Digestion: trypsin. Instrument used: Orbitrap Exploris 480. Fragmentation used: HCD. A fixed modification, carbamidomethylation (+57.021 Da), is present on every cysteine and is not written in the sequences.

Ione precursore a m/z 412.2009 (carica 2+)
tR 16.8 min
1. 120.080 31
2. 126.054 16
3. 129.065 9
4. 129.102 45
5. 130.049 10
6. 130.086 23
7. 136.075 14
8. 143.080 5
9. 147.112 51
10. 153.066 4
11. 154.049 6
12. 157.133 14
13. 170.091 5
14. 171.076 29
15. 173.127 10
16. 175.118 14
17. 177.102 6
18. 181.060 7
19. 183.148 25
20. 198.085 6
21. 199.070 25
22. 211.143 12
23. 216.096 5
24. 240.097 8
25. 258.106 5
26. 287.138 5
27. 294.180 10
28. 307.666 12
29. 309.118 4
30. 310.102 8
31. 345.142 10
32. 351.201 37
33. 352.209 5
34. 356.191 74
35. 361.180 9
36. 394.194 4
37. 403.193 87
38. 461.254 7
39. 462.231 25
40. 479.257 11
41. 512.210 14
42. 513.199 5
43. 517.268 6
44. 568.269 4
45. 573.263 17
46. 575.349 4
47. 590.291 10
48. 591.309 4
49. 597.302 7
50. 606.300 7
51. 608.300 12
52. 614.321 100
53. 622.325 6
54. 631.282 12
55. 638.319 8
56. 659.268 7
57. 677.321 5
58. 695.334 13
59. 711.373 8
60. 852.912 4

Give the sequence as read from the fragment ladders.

With m/z 412.2009 and charge 2+, the precursor has a neutral mass of 822.387 Da.

y ions: C-terminus first, starting mass water plus a proton (19.018):
y1 147.112: +128.094 = K
y2 294.180: +147.068 = F
y3 351.201: +57.021 = G
y4 479.257: +128.056 = Q
y5 608.300: +129.043 = E
y6 695.334: +87.034 = S
From the final y ion to the full peptide (MH+): 128.06 = Q

b ladder as read from the N-terminus, with a proton (1.007) as the base:
b2 216.096: +215.089 = a gap that fits N + T, or Q + S (order open)
b3 345.142: +129.046 = E

The matching peptide is QSEQGFK; 822.387 Da is its calculated mass.

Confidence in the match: almost certain
Assigned peaks:
  147.112 y1
  294.180 y2
  351.201 y3
  479.257 y4
  608.300 y5
  695.334 y6
  216.096 b2
  345.142 b3
  129.102 y1-H2O
  130.086 y1-NH3
  462.231 y4-NH3
  590.291 y5-H2O
  677.321 y6-H2O
  198.085 b2-H2O
  199.070 b2-NH3
  512.210 b5-H2O
  659.268 b6-H2O
  403.193 p-H2O^2
  240.097 int EQ-H2O
  258.106 int EQ
  120.080 Imm-F